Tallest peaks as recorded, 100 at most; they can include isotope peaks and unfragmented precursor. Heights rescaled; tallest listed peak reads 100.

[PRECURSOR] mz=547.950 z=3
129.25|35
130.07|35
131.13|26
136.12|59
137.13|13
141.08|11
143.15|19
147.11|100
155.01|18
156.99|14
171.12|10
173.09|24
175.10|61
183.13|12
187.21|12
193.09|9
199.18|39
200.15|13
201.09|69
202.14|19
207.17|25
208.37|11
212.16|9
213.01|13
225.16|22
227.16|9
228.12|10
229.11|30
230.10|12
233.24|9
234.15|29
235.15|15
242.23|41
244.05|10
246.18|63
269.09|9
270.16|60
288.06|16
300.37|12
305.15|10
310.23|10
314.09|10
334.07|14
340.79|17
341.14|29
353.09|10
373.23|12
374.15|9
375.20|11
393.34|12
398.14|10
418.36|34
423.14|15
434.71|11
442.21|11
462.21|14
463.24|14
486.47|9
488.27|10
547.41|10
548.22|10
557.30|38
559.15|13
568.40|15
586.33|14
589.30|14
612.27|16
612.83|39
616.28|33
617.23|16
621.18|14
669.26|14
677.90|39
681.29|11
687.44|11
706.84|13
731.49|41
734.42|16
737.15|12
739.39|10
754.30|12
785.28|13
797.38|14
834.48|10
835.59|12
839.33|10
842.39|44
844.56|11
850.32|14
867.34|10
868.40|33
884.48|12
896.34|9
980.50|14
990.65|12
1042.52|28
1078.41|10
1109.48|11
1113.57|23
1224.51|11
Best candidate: SSLLQASSHGDALEVK
Certainty: 0.99
Modifications: none; Backbone bonds with an ion: 11 of 15; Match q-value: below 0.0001; Source protein: PDZ domain-containing protein (AB1Y20_016104, A0AB34K2N4); Residues: 201-216; Protein's organism: Prymnesium parvum; Neutral mass: 1640.828 Da; Residues the ladder does not order: L4-Q5, G10-A12
Interpreted peaks:
m/z 147.11: y_1
m/z 175.10: b_2
m/z 229.11: y_2-NH3
m/z 246.18: y_2
m/z 270.16: b_3-H2O
m/z 373.23: a_4
m/z 375.20: y_3
m/z 434.71: y_8++
m/z 488.27: y_4
m/z 557.30: y_11++
m/z 677.90: y_13++
m/z 687.44: b_7
m/z 731.49: y_7
m/z 734.42: y_14++
m/z 868.40: y_8
m/z 1042.52: y_10
m/z 1113.57: y_11

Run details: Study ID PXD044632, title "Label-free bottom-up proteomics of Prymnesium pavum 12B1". The sample was taken from Prymnesium parvum. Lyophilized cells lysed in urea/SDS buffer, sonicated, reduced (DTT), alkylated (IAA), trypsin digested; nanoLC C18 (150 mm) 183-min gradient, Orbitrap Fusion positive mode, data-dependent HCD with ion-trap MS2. Protease: trypsin. Fragment spectra were generated by HCD and measured on Orbitrap Fusion. Expect fragment mass errors of up to 0.5 m/z.